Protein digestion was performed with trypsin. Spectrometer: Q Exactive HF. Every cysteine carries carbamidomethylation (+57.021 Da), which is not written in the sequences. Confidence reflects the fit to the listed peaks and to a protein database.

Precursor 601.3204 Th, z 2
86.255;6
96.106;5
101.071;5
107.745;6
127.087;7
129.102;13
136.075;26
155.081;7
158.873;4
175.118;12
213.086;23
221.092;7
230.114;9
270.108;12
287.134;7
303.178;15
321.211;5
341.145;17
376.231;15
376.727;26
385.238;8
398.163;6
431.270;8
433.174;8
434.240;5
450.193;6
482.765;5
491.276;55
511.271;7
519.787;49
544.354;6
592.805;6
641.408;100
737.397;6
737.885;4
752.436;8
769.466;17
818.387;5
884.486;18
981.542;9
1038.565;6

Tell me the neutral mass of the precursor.
Subtract 1.00728 from the m/z and multiply the result by 2: 1200.626 Da.

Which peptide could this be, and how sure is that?
YGPDQPLKGAR
Assignment confidence: confident

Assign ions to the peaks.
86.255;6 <none>
96.106;5 <none>
101.071;5 <imm Q>
107.745;6 <none>
127.087;7 <int(GP-CO)>
129.102;13 <none>
136.075;26 <imm Y>
155.081;7 <int(GP)>
158.873;4 <none>
175.118;12 <y1>
213.086;23 <int(PD)>
221.092;7 <b2>
230.114;9 <none>
270.108;12 <int(GPD)>
287.134;7 <none>
303.178;15 <y3>
321.211;5 <y6++>
341.145;17 <int(PDQ)>
376.231;15 <none>
376.727;26 <y7-NH3++>
385.238;8 <y7++>
398.163;6 <int(GPDQ)>
431.270;8 <y4>
433.174;8 <b4>
434.240;5 <y8-NH3++>
450.193;6 <none>
482.765;5 <y9-NH3++>
491.276;55 <y9++>
511.271;7 <y10-NH3++>
519.787;49 <y10++>
544.354;6 <y5>
592.805;6 <precursor-NH3++>
641.408;100 <y6>
737.397;6 <none>
737.885;4 <none>
752.436;8 <y7-NH3>
769.466;17 <y7>
818.387;5 <none>
884.486;18 <y8>
981.542;9 <y9>
1038.565;6 <y10>

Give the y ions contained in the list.
y1, y3, y4, y5, y6, y7, y8, y9 and y10.